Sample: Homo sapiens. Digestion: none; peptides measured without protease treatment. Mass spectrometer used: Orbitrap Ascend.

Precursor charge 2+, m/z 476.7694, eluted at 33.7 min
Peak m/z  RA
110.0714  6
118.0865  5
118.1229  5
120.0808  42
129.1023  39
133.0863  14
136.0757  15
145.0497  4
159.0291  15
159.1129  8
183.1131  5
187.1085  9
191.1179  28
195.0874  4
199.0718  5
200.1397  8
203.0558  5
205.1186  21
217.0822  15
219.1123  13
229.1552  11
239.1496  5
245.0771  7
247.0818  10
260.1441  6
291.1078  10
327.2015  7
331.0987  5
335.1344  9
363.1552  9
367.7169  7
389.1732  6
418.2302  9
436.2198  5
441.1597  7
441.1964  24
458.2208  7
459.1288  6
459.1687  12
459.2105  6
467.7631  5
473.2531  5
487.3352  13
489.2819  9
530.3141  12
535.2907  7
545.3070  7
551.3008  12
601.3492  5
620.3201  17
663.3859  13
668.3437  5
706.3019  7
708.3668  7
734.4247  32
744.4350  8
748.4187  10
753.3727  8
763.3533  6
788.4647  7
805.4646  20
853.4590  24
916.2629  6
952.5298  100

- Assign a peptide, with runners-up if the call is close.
  #1 FAAKAMKSV | secure

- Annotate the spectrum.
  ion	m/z
y1+	118.0865
imm F	120.0808
y2-H2O+	187.1085
a2+	191.1179
y2+	205.1186
b2+	219.1123
y7++	367.7169
b8++	418.2302
precursor-H2O++	467.7631
b5+	489.2819
y5+	535.2907
b6+	620.3201
y6+	663.3859
y7+	734.4247
b7+	748.4187
y8+	805.4646
precursor+	952.5298

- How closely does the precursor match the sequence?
  Referenced to the computed m/z of 476.7679, the error is +3.2 ppm.

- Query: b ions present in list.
  b2, b5, b6, b7 and b8.

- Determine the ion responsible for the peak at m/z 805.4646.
  The ion y8+ accounts for m/z 805.4646: the last 8 residues (AAKAMKSV), charge 1+.

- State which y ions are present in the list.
  y1, y2, y5, y6, y7 and y8.